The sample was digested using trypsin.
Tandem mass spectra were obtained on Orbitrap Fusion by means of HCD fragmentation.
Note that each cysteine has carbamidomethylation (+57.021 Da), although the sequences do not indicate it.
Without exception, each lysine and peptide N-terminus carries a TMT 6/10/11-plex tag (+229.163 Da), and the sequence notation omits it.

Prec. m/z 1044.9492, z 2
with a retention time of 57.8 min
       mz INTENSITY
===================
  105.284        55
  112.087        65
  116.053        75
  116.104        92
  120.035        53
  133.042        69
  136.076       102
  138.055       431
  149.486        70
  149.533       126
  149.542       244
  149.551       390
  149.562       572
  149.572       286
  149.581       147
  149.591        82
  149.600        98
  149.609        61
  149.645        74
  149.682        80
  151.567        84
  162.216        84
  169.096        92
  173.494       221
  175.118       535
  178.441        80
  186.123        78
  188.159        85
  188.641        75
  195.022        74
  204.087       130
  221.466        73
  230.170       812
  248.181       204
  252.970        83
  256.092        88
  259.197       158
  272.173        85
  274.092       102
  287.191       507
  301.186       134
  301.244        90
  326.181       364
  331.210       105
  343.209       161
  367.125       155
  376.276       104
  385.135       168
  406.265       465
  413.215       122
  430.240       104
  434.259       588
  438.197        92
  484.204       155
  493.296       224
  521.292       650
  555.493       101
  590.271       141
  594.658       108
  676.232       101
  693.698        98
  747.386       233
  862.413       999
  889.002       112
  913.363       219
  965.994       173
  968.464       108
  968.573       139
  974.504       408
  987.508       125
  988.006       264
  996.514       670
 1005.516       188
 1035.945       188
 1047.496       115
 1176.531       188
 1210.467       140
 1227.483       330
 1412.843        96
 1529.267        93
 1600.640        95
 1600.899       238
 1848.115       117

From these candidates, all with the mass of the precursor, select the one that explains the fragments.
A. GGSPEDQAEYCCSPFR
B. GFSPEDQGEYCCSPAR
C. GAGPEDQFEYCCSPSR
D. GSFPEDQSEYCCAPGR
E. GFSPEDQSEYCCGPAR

Answer B: GFSPEDQGEYCCSPAR.

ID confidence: 99%
Peak labels:
mz,ion
112.09,immonium R-17
133.04,immonium C(cam)
136.08,immonium Y
169.10,internal PA
175.12,y1
230.17,tag ion
259.20,a1
287.19,b1
326.18,y3-17
343.21,y3
406.27,a2
413.22,y4-17
430.24,y4
434.26,b2
493.30,a3
521.29,b3
590.27,y5
747.39,b5
862.41,b6
913.36,y7
1035.95,precursor-18^2
1047.50,b8
1176.53,b9
1210.47,y10-17
1227.48,y10